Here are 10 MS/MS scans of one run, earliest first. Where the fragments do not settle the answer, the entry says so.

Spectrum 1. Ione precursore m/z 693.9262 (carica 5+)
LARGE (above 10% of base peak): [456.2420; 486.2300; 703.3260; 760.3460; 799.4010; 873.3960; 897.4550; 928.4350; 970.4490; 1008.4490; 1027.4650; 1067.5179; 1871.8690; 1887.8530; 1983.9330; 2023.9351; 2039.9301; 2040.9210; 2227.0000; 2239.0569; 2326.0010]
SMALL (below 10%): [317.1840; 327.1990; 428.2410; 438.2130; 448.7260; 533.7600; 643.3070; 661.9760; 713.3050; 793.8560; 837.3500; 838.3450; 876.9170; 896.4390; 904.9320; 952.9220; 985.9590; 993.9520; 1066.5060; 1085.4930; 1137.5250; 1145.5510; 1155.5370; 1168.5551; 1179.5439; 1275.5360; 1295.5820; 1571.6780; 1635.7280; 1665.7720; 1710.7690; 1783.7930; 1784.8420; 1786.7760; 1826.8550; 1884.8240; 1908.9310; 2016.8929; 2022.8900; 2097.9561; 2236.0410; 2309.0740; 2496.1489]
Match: GLVGEP(+15.99)GP(+15.99)AGSKGETGNKGEP(+15.99)GSAGAQGPP(+15.99)GPSGEEGK
Confidence: 30%
Other contenders: n/a
Neutral mass: 3464.595 Da
Peak labels:
- 327.1990: b4
- 456.2420: b5
- 703.3260: y7
- 760.3460: y8
- 873.3960: y9
- 970.4490: y10
- 1027.4650: y11
- 1137.5250: y12-H2O
- 1155.5370: y12
- 2022.8900: y22-NH3
- 2039.9301: y22
- 2040.9210: y22 13C
- 2496.1489: b28

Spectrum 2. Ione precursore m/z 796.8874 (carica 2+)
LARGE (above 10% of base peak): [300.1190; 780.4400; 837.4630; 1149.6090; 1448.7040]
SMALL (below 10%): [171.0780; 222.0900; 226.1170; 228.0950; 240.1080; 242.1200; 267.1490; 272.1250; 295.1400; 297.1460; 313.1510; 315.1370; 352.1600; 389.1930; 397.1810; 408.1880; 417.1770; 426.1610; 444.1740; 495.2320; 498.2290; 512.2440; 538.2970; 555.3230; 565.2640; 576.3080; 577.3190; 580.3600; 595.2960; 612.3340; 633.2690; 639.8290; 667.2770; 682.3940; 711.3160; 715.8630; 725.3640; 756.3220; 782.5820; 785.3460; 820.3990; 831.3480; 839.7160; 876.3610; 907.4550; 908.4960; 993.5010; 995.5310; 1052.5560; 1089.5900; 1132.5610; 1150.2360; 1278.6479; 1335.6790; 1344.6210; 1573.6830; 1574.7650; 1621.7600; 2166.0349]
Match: GSP(+15.99)GEPGSAGPAGPP(+15.99)GLR
Confidence: 70%
Other contenders: n/a
Neutral mass: 1591.760 Da
Peak labels:
- 171.0780: int P(+15.99)G
- 300.1190: int P(+15.99)GE
- 313.1510: int PGSA
- 426.1610: b5-H2O
- 444.1740: b5
- 538.2970: y5-NH3
- 555.3230: y5
- 639.8290: y14^2+
- 667.2770: b8-H2O
- 715.8630: y16-H2O^2+
- 756.3220: b9
- 780.4400: y8
- 837.4630: y9
- 908.4960: y10
- 995.5310: y11
- 1052.5560: y12
- 1149.6090: y13
- 1278.6479: y14
- 1335.6790: y15
- 1448.7040: y16

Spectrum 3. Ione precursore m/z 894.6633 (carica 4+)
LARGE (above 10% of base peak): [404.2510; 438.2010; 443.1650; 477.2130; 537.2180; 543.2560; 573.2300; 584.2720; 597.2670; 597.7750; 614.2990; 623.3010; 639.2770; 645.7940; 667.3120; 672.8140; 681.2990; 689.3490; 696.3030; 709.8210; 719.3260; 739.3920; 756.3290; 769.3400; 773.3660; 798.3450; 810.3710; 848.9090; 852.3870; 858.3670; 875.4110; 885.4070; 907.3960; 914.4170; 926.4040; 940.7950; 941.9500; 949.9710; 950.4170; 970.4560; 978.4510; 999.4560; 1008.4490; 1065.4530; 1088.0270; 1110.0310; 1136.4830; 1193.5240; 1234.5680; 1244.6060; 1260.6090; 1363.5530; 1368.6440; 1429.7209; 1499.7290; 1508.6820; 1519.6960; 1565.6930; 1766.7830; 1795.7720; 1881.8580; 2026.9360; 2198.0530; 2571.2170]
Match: GAP(+15.99)GDRGEP(+15.99)GPP(+15.99)GPAGFAGPP(+15.99)GADGQP(+15.99)GAKGEP(+15.99)GDTGVK
Confidence: 25%
Other contenders: GAP(+15.99)GDRGEP(+15.99)GPP(+15.99)GPAGFAGP(+15.99)PGADGQP(+15.99)GAKGEP(+15.99)GDTGVK, probability 10%
Too few site-determining ions to place the modification firmly.
Neutral mass: 3574.624 Da
Peak labels, taking the likeliest candidate:
- 404.2510: y4
- 438.2010: y9^2+
- 543.2560: int P(+15.99)GPAGF
- 597.2670: b13^2+
- 614.2990: y13-NH3^2+
- 645.7940: b14^2+
- 681.2990: b15^2+
- 689.3490: y7
- 709.8210: b16^2+
- 756.3290: b8
- 810.3710: b18-NH3^2+
- 858.3670: y9-NH3
- 875.4110: y9
- 926.4040: b10
- 941.9500: y20^2+
- 970.4560: y21^2+
- 1065.4530: b24-NH3^2+
- 1136.4830: b12
- 1193.5240: b13
- 1244.6060: y13
- 1565.6930: b17

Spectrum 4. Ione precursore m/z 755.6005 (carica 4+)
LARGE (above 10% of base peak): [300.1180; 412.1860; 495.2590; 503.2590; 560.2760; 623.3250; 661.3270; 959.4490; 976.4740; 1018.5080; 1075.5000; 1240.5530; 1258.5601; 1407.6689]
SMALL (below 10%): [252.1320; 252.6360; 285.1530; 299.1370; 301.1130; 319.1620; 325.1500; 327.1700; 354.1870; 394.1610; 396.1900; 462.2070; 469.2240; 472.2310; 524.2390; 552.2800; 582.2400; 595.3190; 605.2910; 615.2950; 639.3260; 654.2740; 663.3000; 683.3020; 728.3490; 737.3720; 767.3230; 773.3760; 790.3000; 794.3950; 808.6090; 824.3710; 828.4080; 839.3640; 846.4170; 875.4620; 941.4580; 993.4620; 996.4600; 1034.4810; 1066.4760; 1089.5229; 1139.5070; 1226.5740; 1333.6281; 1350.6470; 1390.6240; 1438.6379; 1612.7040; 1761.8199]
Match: GPP(+15.99)GAVGAP(+15.99)GPQGFQGPAGEP(+15.99)GEP(+15.99)GQTGP(+15.99)AGSR
Confidence: 35%
Other contenders: n/a
Neutral mass: 3018.373 Da
Peak labels:
- 252.1320: y5^2+
- 299.1370: int P(+15.99)GQ
- 300.1180: int GEP(+15.99)
- 325.1500: b4
- 396.1900: b5
- 495.2590: b6
- 503.2590: y5
- 552.2800: b7
- 560.2760: y6
- 595.3190: a8
- 623.3250: b8
- 661.3270: y7
- 828.4080: y9-H2O
- 846.4170: y9
- 941.4580: y10-H2O
- 959.4490: y10
- 1018.5080: b12
- 1075.5000: b13
- 1240.5530: y13-H2O
- 1258.5601: y13
- 1333.6281: b15-NH3
- 1350.6470: b15
- 1390.6240: b16-NH3
- 1407.6689: b16
- 1612.7040: y17
- 1761.8199: b20

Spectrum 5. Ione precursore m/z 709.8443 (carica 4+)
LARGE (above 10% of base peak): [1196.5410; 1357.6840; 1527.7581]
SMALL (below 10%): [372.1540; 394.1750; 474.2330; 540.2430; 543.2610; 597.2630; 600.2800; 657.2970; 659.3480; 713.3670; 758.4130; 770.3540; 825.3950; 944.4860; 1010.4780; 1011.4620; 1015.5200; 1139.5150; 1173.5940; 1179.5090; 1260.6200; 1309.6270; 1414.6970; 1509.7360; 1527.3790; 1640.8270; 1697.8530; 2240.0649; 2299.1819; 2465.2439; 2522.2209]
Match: GEQGPAGPP(+15.99)GFQGLP(+15.99)GPSGTAGEVGKP(+15.99)GER
Confidence: 65%
Other contenders: n/a
Neutral mass: 2835.348 Da
Peak labels:
- 372.1540: b4
- 474.2330: y4
- 540.2430: b6
- 543.2610: int PP(+15.99)GFQ
- 597.2630: b7
- 600.2800: int PP(+15.99)GFQG
- 659.3480: y6
- 758.4130: y7
- 944.4860: y9
- 1011.4620: b11
- 1015.5200: y10
- 1139.5150: b12
- 1173.5940: y12
- 1179.5090: b13-NH3
- 1196.5410: b13
- 1260.6200: y13
- 1309.6270: b14
- 1357.6840: y14
- 1414.6970: y15
- 1509.7360: y16-H2O
- 1527.7581: y16
- 1640.8270: y17
- 1697.8530: y18
- 2240.0649: y23
- 2465.2439: y26
- 2522.2209: y27

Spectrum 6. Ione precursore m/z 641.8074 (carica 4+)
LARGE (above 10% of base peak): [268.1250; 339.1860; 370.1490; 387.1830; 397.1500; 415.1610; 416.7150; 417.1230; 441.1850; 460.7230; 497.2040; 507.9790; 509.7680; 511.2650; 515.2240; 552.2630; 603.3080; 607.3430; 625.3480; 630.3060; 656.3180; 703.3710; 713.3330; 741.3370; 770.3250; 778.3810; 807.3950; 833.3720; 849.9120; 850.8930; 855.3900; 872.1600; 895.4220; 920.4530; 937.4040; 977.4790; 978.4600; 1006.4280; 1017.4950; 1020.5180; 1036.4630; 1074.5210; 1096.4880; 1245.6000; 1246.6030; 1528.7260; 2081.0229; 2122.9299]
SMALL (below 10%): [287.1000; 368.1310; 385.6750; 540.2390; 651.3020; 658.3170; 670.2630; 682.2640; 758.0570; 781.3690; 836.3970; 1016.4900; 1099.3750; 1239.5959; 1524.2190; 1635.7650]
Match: no reliable match
Neutral mass: 2563.200 Da

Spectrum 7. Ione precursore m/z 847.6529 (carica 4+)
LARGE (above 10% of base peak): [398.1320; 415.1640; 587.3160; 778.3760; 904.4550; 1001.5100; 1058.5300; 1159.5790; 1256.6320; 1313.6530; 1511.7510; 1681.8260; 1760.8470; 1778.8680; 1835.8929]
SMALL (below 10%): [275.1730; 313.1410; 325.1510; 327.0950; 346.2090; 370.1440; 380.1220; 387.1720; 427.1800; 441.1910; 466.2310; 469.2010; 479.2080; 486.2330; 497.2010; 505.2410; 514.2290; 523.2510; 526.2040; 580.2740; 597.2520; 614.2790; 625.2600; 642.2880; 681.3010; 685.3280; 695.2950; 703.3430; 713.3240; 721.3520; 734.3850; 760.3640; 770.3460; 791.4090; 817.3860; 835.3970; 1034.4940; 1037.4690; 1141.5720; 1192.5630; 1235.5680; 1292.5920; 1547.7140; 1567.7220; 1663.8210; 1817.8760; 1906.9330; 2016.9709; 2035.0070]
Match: GNDGAVGAAGPP(+15.99)GPTGPTGPP(+15.99)GFP(+15.99)GAAGAKGEAGP(+15.99)QGAR
Confidence: 30%
Other contenders: n/a
Neutral mass: 3386.582 Da
Peak labels:
- 325.1510: int GPP(+15.99)G
- 327.0950: b4-NH3
- 398.1320: b5-NH3
- 415.1640: b5
- 466.2310: int PP(+15.99)GPT
- 486.2330: a6
- 497.2010: b6-NH3
- 514.2290: b6
- 523.2510: int PP(+15.99)GPTG
- 625.2600: b8-NH3
- 642.2880: b8
- 685.3280: a9
- 713.3240: b9
- 770.3460: b10
- 1037.4690: b13
- 1235.5680: b15
- 1256.6320: y14
- 1292.5920: b16
- 1313.6530: y15
- 1547.7140: b19

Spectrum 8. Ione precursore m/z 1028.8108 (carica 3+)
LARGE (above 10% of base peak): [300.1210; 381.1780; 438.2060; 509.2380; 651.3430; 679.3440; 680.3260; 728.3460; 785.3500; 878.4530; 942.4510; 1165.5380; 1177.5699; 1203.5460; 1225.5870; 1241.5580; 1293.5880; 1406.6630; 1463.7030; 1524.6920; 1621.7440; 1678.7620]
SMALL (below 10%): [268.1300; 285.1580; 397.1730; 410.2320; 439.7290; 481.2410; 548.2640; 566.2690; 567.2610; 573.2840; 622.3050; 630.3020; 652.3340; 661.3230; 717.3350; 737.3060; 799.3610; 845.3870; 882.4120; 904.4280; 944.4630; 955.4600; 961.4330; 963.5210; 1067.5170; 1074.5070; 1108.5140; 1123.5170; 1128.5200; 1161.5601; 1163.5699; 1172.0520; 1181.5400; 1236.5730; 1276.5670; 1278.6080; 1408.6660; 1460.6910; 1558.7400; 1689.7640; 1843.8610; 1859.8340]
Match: GLP(+15.99)GPP(+15.99)GAP(+15.99)GPQGFQGPPGEP(+15.99)GEPGASGPMGP(+15.99)R
Confidence: 30%
Other contenders: n/a
Neutral mass: 3083.411 Da
Peak labels:
- 268.1300: int P(+15.99)GP
- 300.1210: int GEP(+15.99)
- 381.1780: int P(+15.99)GPP(+15.99)
- 397.1730: int PGEP(+15.99)
- 509.2380: int P(+15.99)GPP(+15.99)GA
- 573.2840: y5
- 630.3020: y6
- 651.3430: a8
- 661.3230: b8-H2O
- 679.3440: b8
- 717.3350: y7
- 845.3870: y9
- 942.4510: y10
- 1074.5070: b12
- 1128.5200: y12
- 1203.5460: y25^2+
- 1241.5580: y13
- 1278.6080: b14
- 1406.6630: b15
- 1463.7030: b16
- 1524.6920: y16
- 1621.7440: y17
- 1678.7620: y18
- 1843.8610: b20

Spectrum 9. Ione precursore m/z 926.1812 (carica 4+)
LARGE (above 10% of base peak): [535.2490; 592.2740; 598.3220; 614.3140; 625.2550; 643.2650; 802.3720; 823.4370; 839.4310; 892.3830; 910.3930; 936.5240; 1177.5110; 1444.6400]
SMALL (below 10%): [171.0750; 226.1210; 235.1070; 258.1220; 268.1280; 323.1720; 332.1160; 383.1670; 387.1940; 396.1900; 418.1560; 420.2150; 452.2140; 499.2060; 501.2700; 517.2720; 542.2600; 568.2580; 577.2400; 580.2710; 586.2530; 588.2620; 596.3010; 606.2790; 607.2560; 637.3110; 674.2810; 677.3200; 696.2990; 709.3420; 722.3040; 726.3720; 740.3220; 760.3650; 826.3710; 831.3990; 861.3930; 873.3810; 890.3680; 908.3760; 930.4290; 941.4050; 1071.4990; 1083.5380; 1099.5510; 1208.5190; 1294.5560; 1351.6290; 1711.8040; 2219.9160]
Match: TGDSGPAGPP(+15.99)GPP(+15.99)GPP(+15.99)GP(+15.99)PGPPSGGYDFSFLPQPPQEK
Confidence: 15%
Other contenders: TGDSGPAGPP(+15.99)GPP(+15.99)GP(+15.99)PGPP(+15.99)GPPSGGYDFSFLPQPPQEK, probability 15%
Too few site-determining ions to place the modification firmly.
Neutral mass: 3700.696 Da
Peak labels, taking the likeliest candidate:
- 226.1210: int PQ
- 235.1070: int FS
- 268.1280: int GPP(+15.99)
- 323.1720: int PQP
- 387.1940: y3-NH3
- 396.1900: int PPSGG
- 418.1560: b5
- 452.2140: int PPQE
- 501.2700: y4
- 535.2490: int PP(+15.99)GPP(+15.99)G
- 586.2530: b7
- 598.3220: y5
- 625.2550: b8-H2O
- 643.2650: b8
- 709.3420: y6-NH3
- 722.3040: b9-H2O
- 726.3720: y6
- 740.3220: b9
- 823.4370: y7
- 892.3830: b11-H2O
- 910.3930: b11
- 936.5240: y8
- 1177.5110: b14
- 1444.6400: b17

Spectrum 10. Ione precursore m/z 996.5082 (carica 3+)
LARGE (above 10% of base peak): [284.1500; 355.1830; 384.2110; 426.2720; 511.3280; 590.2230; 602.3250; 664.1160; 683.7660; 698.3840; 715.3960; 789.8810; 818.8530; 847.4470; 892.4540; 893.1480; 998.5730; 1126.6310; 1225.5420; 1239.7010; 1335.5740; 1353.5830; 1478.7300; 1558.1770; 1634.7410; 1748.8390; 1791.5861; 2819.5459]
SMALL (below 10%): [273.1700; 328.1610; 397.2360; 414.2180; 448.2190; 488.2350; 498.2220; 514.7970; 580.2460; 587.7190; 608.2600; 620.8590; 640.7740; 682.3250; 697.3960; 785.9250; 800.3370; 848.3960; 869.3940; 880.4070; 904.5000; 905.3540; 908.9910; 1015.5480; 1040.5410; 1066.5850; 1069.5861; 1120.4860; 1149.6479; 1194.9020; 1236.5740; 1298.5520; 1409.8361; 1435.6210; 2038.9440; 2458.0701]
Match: GPSGEP(+15.99)GTTGPP(+15.99)GTAGPQGLLGAP(+15.99)GILGLP(+15.99)GSR
Confidence: 35%
Other contenders: n/a
Neutral mass: 2986.503 Da
Peak labels:
- 580.2460: b7-H2O
- 602.3250: y6
- 697.3960: y7-H2O
- 698.3840: y7-NH3
- 715.3960: y7
- 800.3370: b9
- 998.5730: y10
- 1069.5861: y11
- 1126.6310: y12
- 1225.5420: b14
- 1239.7010: y13
- 1335.5740: b16-H2O
- 1353.5830: b16
- 1409.8361: y15
- 1748.8390: b20

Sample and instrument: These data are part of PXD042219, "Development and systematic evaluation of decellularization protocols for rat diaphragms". The sample was obtained from Rattus norvegicus. Protein cleavage by trypsin. The measurements were made on impact II.